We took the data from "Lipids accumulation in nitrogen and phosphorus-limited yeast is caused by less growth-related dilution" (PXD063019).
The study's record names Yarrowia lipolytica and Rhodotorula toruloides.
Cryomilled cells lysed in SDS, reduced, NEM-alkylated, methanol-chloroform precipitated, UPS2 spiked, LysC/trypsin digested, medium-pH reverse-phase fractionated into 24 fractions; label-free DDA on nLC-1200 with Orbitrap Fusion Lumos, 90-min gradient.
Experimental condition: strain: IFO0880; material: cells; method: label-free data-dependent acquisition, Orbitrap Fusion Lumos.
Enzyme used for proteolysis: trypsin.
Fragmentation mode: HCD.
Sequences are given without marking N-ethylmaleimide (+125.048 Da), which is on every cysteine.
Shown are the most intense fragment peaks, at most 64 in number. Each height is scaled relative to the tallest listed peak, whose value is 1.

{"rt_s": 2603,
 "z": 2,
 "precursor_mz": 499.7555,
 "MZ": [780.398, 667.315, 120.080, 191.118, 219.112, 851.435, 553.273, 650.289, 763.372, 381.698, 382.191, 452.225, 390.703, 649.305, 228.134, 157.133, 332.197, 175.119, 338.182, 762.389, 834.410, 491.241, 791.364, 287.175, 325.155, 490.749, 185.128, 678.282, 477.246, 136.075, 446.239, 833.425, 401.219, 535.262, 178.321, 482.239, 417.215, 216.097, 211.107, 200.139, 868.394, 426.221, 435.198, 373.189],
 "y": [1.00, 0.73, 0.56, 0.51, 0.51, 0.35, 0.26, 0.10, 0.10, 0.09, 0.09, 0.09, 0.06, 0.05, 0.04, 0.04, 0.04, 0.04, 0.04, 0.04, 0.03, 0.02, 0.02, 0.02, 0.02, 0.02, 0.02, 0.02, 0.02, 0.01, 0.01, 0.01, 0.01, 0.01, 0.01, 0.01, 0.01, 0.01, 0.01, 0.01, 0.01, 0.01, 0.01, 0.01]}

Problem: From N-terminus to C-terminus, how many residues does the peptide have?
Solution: 8 residues long.

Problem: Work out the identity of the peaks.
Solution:
| m/z | ion |
|---|---|
| 120.080 | Imm-F |
| 136.075 | Imm-Y |
| 157.133 | internal AL-CO |
| 175.119 | y1 |
| 185.128 | internal AL |
| 191.118 | a2 |
| 200.139 | internal LN-CO |
| 216.097 | internal NT |
| 219.112 | b2 |
| 228.134 | internal LN |
| 325.155 | y5-H2O(2+) |
| 332.197 | b3 |
| 338.182 | y2 |
| 381.698 | y6-H2O(2+) |
| 382.191 | y6-NH3(2+) |
| 390.703 | y6(2+) |
| 417.215 | y7-H2O(2+) |
| 426.221 | y7(2+) |
| 435.198 | y3-NH3 |
| 446.239 | b4 |
| 452.225 | y3 |
| 490.749 | precursor-H2O(2+) |
| 491.241 | precursor-NH3(2+) |
| 535.262 | y4-H2O |
| 553.273 | y4 |
| 649.305 | y5-H2O |
| 650.289 | y5-NH3 |
| 667.315 | y5 |
| 762.389 | y6-H2O |
| 763.372 | y6-NH3 |
| 780.398 | y6 |
| 833.425 | y7-H2O |
| 834.410 | y7-NH3 |
| 851.435 | y7 |

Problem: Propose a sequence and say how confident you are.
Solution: FALNTNYR
P(correct): 0.99

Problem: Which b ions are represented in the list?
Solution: b2, b3 and b4.